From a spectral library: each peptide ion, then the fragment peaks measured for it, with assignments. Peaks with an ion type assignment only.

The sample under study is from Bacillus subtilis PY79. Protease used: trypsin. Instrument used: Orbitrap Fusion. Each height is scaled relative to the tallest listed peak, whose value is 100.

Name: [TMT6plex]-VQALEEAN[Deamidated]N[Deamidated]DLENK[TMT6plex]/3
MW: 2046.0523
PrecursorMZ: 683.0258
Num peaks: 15
102.055 20 imm(E)
230.171 100 intact tag
329.240 20 b1
376.277 88 y1
457.299 41 b2
490.320 74 y2
528.336 97 b3
619.363 72 y3
641.421 82 b4
732.447 27 y4
770.463 91 b5
899.506 73 b6
970.543 20 b7
1077.526 25 y7
1315.623 18 b10
Estimated probability: 0.95

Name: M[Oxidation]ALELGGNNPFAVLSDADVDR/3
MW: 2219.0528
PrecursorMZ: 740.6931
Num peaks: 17
120.081 56 imm(F)
175.119 72 y1
191.085 19 a2
219.080 27 b2
332.164 37 b3
389.131 18 internal SDAD
389.215 61 y3
443.194 26 b4-H2O
461.206 35 b4
575.280 72 y5
690.307 33 y6
777.339 97 y7
890.424 87 y8
899.395 20 b9-NH3
916.422 100 b9
989.492 63 y9
1060.529 69 y10
Estimated probability: 0.99

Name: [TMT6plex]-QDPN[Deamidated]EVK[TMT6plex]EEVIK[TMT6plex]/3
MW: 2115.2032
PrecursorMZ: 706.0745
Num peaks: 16
230.170 100 intact tag
330.235 13 a1
358.229 22 b1
376.277 61 y1
473.257 99 b2
489.361 22 y2
588.429 11 y3
685.337 28 b4
700.401 21 p-NH3(3+)
717.468 17 y4
814.381 19 b5
846.515 13 y5
1253.687 13 b7-NH3
1431.888 22 y8
1528.796 19 b9
1643.966 63 y10
Estimated probability: 0.98